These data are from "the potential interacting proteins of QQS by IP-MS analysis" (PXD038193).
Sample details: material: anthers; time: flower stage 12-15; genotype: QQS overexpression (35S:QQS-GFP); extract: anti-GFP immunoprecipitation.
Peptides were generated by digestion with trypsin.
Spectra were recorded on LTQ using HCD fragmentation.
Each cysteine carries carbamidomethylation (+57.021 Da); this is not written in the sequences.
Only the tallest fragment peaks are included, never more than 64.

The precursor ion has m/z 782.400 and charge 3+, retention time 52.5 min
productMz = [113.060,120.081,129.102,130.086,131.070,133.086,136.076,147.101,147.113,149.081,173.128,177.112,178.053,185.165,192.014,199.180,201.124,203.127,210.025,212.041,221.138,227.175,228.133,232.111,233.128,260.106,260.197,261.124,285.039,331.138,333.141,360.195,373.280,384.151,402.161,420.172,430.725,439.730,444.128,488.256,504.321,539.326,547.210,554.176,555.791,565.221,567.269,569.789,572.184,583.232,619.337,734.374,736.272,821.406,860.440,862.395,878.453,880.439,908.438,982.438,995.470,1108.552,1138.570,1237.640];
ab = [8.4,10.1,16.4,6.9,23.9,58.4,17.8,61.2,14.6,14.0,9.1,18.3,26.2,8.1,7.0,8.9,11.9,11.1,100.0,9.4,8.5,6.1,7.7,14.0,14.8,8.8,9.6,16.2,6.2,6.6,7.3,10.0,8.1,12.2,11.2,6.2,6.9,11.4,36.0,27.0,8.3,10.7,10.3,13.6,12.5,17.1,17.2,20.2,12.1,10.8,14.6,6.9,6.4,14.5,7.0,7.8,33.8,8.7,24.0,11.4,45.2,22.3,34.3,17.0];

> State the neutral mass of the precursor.
2344.178 Da, obtained as 3 × (m/z − 1.00728).

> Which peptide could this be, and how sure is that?
CVAVHPTLPYVLSSSDDMLIK
Confidence: near certain, 99%
Other candidates: n/a

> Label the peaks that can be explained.
129.10 y1-H2O, 130.09 y1-NH3, 136.08 imm Y, 147.11 y1, 232.11 a2, 260.11 b2, 260.20 y2, 373.28 y3, 430.73 b8-H2O++, 439.73 b8++, 488.26 b9++, 504.32 y4, 567.27 b5, 569.79 b10++, 734.37 y6, 821.41 y7, 860.44 b8-H2O, 878.45 b8, 908.44 y8, 995.47 y9, 1108.55 y10, 1138.57 b10, 1237.64 b11

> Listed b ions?
b2, b5, b8, b9, b10 and b11.